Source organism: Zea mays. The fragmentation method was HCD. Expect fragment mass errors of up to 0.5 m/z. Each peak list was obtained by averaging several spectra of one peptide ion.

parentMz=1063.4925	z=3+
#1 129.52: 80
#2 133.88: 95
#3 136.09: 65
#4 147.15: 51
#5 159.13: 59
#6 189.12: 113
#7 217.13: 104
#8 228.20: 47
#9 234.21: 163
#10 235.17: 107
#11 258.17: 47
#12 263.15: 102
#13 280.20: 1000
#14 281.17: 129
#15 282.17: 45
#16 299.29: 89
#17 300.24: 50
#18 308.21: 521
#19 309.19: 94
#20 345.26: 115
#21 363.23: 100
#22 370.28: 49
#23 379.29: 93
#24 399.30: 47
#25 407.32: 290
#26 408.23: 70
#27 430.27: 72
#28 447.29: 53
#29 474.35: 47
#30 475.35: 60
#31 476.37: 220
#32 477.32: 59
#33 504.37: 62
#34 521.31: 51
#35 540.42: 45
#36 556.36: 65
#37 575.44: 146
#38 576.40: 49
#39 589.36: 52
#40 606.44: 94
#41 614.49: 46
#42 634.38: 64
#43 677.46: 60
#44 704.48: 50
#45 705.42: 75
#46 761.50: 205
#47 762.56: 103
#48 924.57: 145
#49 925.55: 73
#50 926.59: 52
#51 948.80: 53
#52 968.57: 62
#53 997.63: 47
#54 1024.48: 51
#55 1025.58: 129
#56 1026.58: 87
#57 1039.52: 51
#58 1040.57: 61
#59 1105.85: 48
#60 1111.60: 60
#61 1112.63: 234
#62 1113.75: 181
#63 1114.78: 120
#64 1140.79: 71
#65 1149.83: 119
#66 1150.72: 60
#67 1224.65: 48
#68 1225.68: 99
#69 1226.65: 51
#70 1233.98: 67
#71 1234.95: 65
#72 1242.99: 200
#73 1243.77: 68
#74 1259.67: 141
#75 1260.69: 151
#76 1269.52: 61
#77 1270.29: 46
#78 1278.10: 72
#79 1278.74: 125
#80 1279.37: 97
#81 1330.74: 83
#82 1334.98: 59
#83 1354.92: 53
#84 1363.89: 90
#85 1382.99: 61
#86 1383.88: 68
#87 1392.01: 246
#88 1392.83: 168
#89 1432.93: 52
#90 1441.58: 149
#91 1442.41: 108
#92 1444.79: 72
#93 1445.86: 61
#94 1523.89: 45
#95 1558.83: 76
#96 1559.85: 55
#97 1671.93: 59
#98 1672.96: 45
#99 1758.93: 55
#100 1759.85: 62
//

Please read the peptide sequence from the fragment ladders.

Precursor record: m/z 1063.4925 | charge 3+ | neutral mass 3187.456 Da.

y fragments, read from the C-terminus, starting with one water and one proton (19.018):
y1 147.15: +128.13 = K/Q
y2 234.21: +87.06 = S
y3 363.23: +129.02 = E
y4 476.37: +113.14 = L/I
y5 575.44: +99.07 = V
y6 704.48: +129.04 = E
y7 761.50: +57.02 = G
y8 924.57: +163.07 = Y
y9 1025.58: +101.01 = T
y10 1112.63: +87.05 = S
y11 1259.67: +147.04 = F
y12 1330.74: +71.07 = A
y13 1444.79: +114.05 = N
y14 1558.83: +114.04 = N
y15 1671.93: +113.10 = L/I
y16 1758.93: +87.00 = S
Between the last y ion and the whole peptide (MH+): 1429.53 = a gap that this step does not resolve

b series read N-terminus first; origin at a proton (1.007):
b 308.21: +307.20 = a gap that this step does not resolve
b 407.32: +99.11 = V
b 521.31: +113.99 = a gap consistent with N, or G + G
b 634.38: +113.07 = L/I
b 705.42: +71.04 = A

Across the two ladders, b 705.42 to the complement of y 1758.93: 725.12 = a gap that this step does not resolve

Combined: (307.20 Da)V(113.99 Da)LA(725.12 Da)SLNNAFSTYGEVLES(K/Q). These steps give only the mass of each gap. Each L may be isoleucine.

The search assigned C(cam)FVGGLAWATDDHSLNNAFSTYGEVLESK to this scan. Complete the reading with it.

307.20 Da is C(cam)F, whose residues add up to 307.099.
113.99 Da is GG, whose residues add up to 114.043.
725.12 Da is WATDDH, whose residues add up to 725.277.
Its calculated mass is 3187.456 Da, and the precursor gives 3187.456.

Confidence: 99%
Peak labels: imm. Y (136.09) | y1 (147.15) | imm. W (159.13) | y2-NH3 (217.13) | y2 (234.21) | a2 (280.20) | b2 (308.21) | y3-H2O (345.26) | y3 (363.23) | a3 (379.29) | b3 (407.32) | b3 13C (408.23) | y4 (476.37) | y4 13C (477.32) | b5 (521.31) | y5 (575.44) | y5 13C (576.40) | a6 (606.44) | b6 (634.38) | a7 (677.46) | y6 (704.48) | b7 (705.42) | y7 (761.50) | y7 13C (762.56) | y8 (924.57) | y8 13C (925.55) | y17²⁺ (948.80) | y9 (1025.58) | y9 13C (1026.58) | y10 (1112.63) | y10 13C (1113.75) | y21²⁺ (1149.83) | y22²⁺ or b23²⁺ (1242.99) | y11 (1259.67) | y23²⁺ (1278.10) | y12 (1330.74) | y26²⁺ (1392.01) | y27²⁺ (1441.58) | y13 (1444.79) | y13 13C (1445.86) | y14 (1558.83) | y14 13C (1559.85) | y15 (1671.93) | y15 13C (1672.96) | y16 (1758.93) | y16 13C (1759.85)